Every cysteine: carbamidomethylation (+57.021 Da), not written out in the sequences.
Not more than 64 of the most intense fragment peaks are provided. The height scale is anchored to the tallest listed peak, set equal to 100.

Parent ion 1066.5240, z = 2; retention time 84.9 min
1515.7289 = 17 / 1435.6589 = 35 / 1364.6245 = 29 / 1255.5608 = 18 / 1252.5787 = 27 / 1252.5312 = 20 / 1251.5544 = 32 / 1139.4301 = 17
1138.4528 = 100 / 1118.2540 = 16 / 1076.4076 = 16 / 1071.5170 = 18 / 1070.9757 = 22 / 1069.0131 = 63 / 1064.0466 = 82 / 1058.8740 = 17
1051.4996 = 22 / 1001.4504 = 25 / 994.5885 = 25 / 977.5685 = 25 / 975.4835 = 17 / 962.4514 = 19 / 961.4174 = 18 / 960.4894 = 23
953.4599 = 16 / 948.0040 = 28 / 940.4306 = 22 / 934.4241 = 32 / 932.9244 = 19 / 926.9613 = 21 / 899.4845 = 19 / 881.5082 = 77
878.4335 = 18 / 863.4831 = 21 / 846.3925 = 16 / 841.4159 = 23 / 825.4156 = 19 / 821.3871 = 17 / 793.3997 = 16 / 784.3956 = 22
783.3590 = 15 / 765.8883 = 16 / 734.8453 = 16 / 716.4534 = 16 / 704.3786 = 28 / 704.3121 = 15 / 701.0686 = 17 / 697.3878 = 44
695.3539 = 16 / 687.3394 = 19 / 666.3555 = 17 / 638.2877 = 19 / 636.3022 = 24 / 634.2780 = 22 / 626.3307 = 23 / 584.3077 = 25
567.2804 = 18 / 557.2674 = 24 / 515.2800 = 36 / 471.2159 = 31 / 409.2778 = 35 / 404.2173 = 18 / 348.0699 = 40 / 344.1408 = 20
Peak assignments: b4 = 471.2159, b5-NH3 = 567.2804, b5 = 584.3077, b6 = 697.3878, b8-H2O = 863.4831, b8 = 881.5082, b9-NH3 = 977.5685, b9 = 994.5885, y10 = 1138.4528, y11 = 1251.5544, y12 = 1364.6245, y13 = 1435.6589
Match: NLQDIIAILGMDELSEDDK
Match confidence: probable
Mods: none
Calculated monoisotopic mass: 2131.0355 Da
Mass error: -0.9 ppm
Share of listed intensity explained: 28%

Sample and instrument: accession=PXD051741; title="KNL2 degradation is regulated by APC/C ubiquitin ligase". Organism of origin: Arabidopsis thaliana. GS-tagged KNL2 was affinity-purified on IgG magnetic beads from PSB-D cell extracts, separated by SDS-PAGE, and the gel lanes were sliced and digested in-gel with trypsin. Peptides were run on a C18 nanoLC coupled to a maXis plus UHR-QTOF with DDA and CID. The sample: extract: IgG bead affinity purification, in-gel tryptic digest. For digestion, trypsin was used. Mass spectrometer: maXis.